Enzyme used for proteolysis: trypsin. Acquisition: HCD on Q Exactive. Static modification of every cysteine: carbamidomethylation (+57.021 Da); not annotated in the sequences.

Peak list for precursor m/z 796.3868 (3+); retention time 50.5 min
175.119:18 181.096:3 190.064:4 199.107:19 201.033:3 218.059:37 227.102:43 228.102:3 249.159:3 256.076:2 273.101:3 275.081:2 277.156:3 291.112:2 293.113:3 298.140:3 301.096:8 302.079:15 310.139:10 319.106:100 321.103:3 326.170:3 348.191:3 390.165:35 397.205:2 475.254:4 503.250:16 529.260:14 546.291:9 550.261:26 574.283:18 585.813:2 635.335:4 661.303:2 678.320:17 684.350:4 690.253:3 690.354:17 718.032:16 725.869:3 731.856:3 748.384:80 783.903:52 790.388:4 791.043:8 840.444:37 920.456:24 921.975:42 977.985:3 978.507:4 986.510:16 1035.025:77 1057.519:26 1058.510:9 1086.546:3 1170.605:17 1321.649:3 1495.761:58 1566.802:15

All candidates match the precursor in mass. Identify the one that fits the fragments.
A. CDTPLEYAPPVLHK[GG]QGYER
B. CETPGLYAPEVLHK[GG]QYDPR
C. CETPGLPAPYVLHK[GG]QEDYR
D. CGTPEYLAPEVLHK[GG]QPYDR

D
A count of matched b and y ions gives 1 for A, 15 for B, 2 for C and 17 for D.

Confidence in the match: near certain
Fragment assignments:
m/z 175.119: y1
m/z 550.261: y4
m/z 678.320: y5
m/z 920.456: y6
m/z 1057.519: y7
m/z 529.260: y7^2+
m/z 1170.605: y8
m/z 635.335: y9^2+
m/z 1495.761: y11
m/z 748.384: y11^2+
m/z 1566.802: y12
m/z 783.903: y12^2+
m/z 840.444: y13^2+
m/z 921.975: y14^2+
m/z 1035.025: y16^2+
m/z 690.354: y16^3+
m/z 218.059: b2
m/z 319.106: b3
m/z 977.985: y15-NH3^2+
m/z 301.096: b3-H2O
m/z 690.253: b6-H2O
m/z 190.064: a2
m/z 291.112: a3
m/z 790.388: precursor-H2O^3+
m/z 181.096: internal TP-H2O
m/z 199.107: internal TP
m/z 227.102: internal PE
m/z 249.159: internal YL-CO
m/z 277.156: internal YL
m/z 293.113: internal EY
m/z 298.140: internal APE
m/z 326.170: internal PEV
m/z 348.191: internal YLA
m/z 390.165: internal PEY
m/z 397.205: internal APEV
m/z 503.250: internal PEYL
m/z 574.283: internal PEYLA